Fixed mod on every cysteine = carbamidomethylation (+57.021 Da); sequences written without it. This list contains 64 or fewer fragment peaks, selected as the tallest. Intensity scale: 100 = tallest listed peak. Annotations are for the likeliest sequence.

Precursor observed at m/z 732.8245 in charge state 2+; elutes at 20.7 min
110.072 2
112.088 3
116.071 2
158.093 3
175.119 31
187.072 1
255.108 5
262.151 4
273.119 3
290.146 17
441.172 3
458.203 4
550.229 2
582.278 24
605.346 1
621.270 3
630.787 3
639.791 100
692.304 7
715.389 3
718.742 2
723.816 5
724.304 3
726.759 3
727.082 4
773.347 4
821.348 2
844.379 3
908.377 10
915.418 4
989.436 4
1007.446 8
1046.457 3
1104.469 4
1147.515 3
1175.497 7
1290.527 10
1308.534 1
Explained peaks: 175.119: y1; 290.146: y2; 550.229: y4; 621.270: y5; 692.304: y6; 821.348: y7; 908.377: y8; 1007.446: y9; 582.278: y10^2; 639.791: y11^2; 187.072: b2; 458.203: b4; 773.347: b7; 844.379: b8; 915.418: b9; 1046.457: b10; 1175.497: b11; 1290.527: b12; 158.093: y1-NH3; 273.119: y2-NH3; 989.436: y9-H2O; 630.787: y11-H2O^2; 441.172: b4-NH3; 723.816: precursor-H2O^2; 724.304: precursor-NH3^2; 112.088: imm R-NH3
Likeliest peptide: ADDRVSEAAMEDR
Confidence: firm, 99%
Next best: none found
Modifications: none
Matched intensity: 89%
Bond coverage: 11 of 12
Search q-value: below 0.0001
Protein match: Sulfate adenylyltransferase subunit 2 (cysD, Q0RNX9)
Location: 286-298
Organism: Frankia alni

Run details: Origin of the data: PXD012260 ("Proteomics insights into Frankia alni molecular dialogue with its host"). Sample species: Frankia alni ACN14a. Experimental condition: strain: ACN14a. Enzyme used for proteolysis: trypsin. These spectra were measured on Q Exactive.